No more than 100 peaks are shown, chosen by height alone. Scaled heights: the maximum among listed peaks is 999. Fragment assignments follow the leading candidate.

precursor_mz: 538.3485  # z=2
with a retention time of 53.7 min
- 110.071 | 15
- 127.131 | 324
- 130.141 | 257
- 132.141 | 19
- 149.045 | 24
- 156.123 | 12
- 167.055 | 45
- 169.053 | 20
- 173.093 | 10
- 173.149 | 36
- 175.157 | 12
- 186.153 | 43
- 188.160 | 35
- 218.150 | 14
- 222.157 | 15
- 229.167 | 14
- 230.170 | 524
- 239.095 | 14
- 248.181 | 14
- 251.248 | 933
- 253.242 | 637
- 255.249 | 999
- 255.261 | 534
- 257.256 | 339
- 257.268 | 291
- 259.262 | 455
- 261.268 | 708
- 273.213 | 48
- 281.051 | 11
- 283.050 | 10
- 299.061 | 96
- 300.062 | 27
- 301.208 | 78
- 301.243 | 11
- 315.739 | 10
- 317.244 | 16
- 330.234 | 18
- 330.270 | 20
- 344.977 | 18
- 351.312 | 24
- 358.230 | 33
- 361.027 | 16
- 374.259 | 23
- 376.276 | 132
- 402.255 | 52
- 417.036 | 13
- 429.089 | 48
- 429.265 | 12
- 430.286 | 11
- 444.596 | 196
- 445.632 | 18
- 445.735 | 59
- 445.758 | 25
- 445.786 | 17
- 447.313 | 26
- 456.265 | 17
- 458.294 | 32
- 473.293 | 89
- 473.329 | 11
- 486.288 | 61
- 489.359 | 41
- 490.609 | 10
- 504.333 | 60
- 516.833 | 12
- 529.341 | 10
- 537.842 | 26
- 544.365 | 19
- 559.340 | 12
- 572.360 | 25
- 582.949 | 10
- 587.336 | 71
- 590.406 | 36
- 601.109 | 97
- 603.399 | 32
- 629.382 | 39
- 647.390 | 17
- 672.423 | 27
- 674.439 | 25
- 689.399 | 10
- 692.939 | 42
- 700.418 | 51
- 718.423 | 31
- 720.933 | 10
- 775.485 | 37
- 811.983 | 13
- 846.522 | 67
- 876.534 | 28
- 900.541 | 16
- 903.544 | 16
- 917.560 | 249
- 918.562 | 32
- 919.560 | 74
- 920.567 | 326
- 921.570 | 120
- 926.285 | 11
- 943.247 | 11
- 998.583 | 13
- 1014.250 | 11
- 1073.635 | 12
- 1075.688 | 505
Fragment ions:
- y1 +K[+229.1629], 376.276
- y2 +A, 447.313
- y3 +G, 504.333
- y4 +V, 603.399
- y5 +A, 674.439
- y6 +T, 775.485
- b1 +[+229.1629]-A, 301.208
- b2 +T, 402.255
- b3 +A, 473.293
- b4 +V, 572.360
- b5 +G, 629.382
- b6 +A, 700.418
- y2-NH3, 430.286
- a1, 273.213
- a2, 374.259
- a4, 544.365
- a6, 672.423
- p-H2O++, 529.341
- p, 1075.688
- intact tag, 230.170
- reporter ion, 127.131
- reporter ion, 130.141
Best match: [+229.1629]-ATAVGAK[+229.1629]
Confidence in the match: fairly confident, 90%
Other possibilities: -
Elemental formula: C42[13C]8H88N10[15N]2O13
Calculated monoisotopic mass: 1074.6803 Da
Mass error: +2.0 ppm
Backbone bonds with an ion: 6 of 6
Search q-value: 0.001
Measured neutral mass: 1074.682 Da

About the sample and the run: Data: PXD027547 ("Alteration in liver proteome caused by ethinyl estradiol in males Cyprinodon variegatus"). This one is from Cyprinodon variegatus. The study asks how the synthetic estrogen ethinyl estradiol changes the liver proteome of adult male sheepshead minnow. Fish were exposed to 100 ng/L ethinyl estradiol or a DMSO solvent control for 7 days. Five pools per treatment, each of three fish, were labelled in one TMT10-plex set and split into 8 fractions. Experimental condition: run type: fraction series; material: liver; sex: male; TMT mix: 5 ethinyl estradiol 100 ng/L pools and 5 solvent control (DMSO) pools; time: 7 days exposure. The proteins had been digested by trypsin. Note that the instrument was LTQ Orbitrap Elite.